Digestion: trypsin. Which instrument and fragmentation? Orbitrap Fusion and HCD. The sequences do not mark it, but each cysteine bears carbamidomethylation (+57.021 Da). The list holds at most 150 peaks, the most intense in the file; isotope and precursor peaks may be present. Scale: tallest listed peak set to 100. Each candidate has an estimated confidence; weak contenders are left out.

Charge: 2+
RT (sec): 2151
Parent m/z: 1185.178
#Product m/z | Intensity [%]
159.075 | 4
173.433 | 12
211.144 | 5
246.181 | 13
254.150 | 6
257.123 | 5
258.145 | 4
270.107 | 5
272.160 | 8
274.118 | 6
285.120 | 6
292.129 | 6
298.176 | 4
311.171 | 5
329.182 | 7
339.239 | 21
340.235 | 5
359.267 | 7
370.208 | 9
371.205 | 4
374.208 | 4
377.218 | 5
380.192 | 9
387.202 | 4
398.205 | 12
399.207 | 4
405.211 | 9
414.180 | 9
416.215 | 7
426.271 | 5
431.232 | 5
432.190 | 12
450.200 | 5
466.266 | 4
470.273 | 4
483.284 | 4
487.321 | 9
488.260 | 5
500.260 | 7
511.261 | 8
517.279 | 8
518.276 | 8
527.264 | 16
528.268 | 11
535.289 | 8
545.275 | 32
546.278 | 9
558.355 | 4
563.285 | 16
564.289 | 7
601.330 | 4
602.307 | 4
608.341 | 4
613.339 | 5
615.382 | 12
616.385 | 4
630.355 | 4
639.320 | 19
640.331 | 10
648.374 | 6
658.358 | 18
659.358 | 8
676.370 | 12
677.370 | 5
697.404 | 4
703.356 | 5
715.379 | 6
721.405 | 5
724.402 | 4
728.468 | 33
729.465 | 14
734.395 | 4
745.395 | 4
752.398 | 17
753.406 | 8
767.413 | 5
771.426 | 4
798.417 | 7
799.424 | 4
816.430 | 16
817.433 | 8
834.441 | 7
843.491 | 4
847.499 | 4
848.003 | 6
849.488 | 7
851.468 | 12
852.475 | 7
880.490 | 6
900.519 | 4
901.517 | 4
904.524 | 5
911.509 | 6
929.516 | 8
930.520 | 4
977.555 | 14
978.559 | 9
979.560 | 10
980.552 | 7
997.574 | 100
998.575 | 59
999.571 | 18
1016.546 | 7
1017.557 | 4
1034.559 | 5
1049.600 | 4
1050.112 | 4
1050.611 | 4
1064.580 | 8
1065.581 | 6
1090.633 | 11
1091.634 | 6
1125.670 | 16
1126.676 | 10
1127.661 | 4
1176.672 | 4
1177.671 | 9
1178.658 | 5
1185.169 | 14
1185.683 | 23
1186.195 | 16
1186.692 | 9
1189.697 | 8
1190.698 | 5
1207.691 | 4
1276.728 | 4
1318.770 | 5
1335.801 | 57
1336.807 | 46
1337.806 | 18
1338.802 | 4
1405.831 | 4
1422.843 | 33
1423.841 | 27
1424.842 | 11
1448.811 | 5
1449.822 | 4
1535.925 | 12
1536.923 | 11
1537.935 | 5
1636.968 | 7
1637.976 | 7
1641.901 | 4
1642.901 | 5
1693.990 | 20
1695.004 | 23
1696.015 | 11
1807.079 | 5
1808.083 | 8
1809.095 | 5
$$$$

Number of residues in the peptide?
Its length is 24 residues.

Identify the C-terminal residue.
Residue: lysine (K).

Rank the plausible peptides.
SAIGSFLGTLSPLKPGDLGAQIVK
Estimated confidence: 0.99

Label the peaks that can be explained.
246.18: y2, 359.27: y3, 487.32: y4, 558.36: y5, 615.38: y6, 728.47: y7, 843.49: y8, 900.52: y9, 997.57: y10, 1125.67: y11, 1335.80: y13, 1422.84: y14, 1535.93: y15, 1636.97: y16, 1693.99: y17, 847.50: y17(2+), 1807.08: y18, 1049.60: y21(2+), 159.08: b2, 272.16: b3, 329.18: b4, 416.22: b5, 563.29: b6, 676.37: b7, 834.44: b9, 1034.56: b11, 1641.90: b17, 979.56: y10-18, 1318.77: y13-17, 1405.83: y14-17, 254.15: b3-18, 311.17: b4-18, 398.21: b5-18, 545.28: b6-18, 658.36: b7-18, 715.38: b8-18, 816.43: b9-18, 929.52: b10-18, 1016.55: b11-18, 535.29: a6, 648.37: a7, 1176.67: prec-17(2+), 211.14: internal PL, 257.12: internal GAQ, 258.15: internal IGS, 270.11: internal PGD, 274.12: internal GSF-18, 292.13: internal GSF, 298.18: internal LSP, 339.24: internal PLK, 370.21: internal LGAQ, 405.21: internal IGSF, 426.27: internal SPLK, 608.34: internal PLKPGD, 399.21: b5-18 13C, 546.28: b6-18 13C, 564.29: b6 13C, 616.39: y6 13C, 659.36: b7-18 13C, 677.37: b7 13C, 729.47: y7 13C, 817.43: b9-18 13C, 848.00: y17(2+) 13C, 901.52: y9 13C, 930.52: b10-18 13C, 998.58: y10 13C, 999.57: y10 13C2, 1017.56: b11-18 13C, 1126.68: y11 13C, 1336.81: y13 13C, 1337.81: y13 13C2, 1338.80: y13 13C3, 1423.84: y14 13C, 1424.84: y14 13C2, 1536.92: y15 13C, 1537.94: y15 13C2, 1637.98: y16 13C, 1642.90: b17 13C, 1695.00: y17 13C, 1696.02: y17 13C2, 1808.08: y18 13C, 1809.10: y18 13C2

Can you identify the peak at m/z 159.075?
m/z 159.075 represents b2, namely the first 2 residues (SA), charge 1+.

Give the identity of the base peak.
The annotation at m/z 997.574 is y10, which stands for the last 10 residues (PGDLGAQIVK), charge 1+.

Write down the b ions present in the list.
b2, b3, b4, b5, b6, b7, b9, b11 and b17.